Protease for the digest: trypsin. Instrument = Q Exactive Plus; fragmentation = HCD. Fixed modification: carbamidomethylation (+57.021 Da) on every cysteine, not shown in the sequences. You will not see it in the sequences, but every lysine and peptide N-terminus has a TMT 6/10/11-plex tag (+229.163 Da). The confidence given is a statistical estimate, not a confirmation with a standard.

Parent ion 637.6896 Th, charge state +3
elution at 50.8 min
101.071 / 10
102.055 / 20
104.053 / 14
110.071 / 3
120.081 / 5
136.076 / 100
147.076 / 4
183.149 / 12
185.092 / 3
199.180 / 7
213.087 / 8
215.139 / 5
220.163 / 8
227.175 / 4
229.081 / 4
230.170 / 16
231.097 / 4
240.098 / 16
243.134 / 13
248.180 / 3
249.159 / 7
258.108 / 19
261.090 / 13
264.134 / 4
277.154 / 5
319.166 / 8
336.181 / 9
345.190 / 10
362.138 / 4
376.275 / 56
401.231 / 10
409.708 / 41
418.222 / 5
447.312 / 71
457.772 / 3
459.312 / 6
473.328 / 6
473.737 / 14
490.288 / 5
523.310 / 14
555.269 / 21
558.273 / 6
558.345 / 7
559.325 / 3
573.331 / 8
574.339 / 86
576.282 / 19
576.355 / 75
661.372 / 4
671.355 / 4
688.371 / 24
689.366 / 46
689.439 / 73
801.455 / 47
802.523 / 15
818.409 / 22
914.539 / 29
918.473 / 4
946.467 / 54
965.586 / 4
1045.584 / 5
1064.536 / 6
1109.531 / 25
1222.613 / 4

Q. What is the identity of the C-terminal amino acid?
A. That is lysine (K).

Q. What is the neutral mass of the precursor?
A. Taking the proton mass 1.00728 off the m/z and then multiplying by 3 gives 1910.047 Da.

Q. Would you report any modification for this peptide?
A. Yes, the peptide bears deamidation on N1.

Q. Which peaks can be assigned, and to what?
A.
376.275: y1
447.312: y2
576.355: y3
689.439: y4
802.523: y5
965.586: y6
576.282: b4
689.366: b5
818.409: b6
946.467: b7
1109.531: b8
1222.613: b9
558.345: y3-H2O
559.325: y3-NH3
558.273: b4-H2O
671.355: b5-H2O
661.372: a5
918.473: a7
199.180: IL-CO internal
215.139: IE-CO internal
227.175: IL internal
240.098: EQ-H2O internal
243.134: IE internal
249.159: YI-CO internal
258.108: EQ internal
277.154: YI internal
101.071: immonium Q
102.055: immonium E
136.076: immonium Y
230.170: whole tag

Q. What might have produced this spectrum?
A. N[+0.9840]GSSIEQYILEAK (strong, 85%); or something unlisted (very weak, 15%)

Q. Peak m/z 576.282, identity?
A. The annotation at m/z 576.282 is b4, which stands for the first 4 residues (NGSS), charge 1+.